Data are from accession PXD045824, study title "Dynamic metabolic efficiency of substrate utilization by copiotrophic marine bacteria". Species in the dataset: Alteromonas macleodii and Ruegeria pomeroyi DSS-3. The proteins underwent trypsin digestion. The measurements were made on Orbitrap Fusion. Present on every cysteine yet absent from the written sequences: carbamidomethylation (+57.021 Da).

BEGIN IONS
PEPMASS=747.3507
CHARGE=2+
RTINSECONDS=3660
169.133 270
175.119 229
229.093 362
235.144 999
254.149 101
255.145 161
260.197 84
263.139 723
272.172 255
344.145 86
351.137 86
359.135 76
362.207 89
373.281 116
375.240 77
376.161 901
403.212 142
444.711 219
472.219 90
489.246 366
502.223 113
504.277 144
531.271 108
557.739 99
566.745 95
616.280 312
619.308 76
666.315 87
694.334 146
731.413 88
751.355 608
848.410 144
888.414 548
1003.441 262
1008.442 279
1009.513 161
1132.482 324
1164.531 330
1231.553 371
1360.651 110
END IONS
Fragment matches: 175.119 y1+, 272.172 y2+, 403.212 y3+, 531.271 y4+, 694.334 y5+, 751.355 y6+, 888.414 y7+, 444.711 y7++, 1003.441 y8+, 502.223 y8++, 1132.482 y9+, 566.745 y9++, 1231.553 y10+, 616.280 y10++, 263.139 b2+, 362.207 b3+, 255.145 y2-NH3+, 557.739 y9-H2O++, 235.144 a2+, 344.145 int(VED)
Top hit: YVVEDHGYQMPR, probability 90%
Molecular formula: C66H96N18O20S
Bonds covered: 10 of 11
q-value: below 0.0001
Source protein: Branched-chain amino acid ABC transporter, periplasmic substrate-binding protein (SPO1846, Q5LSC2)
Order not fixed by the main ion series: Y1-V2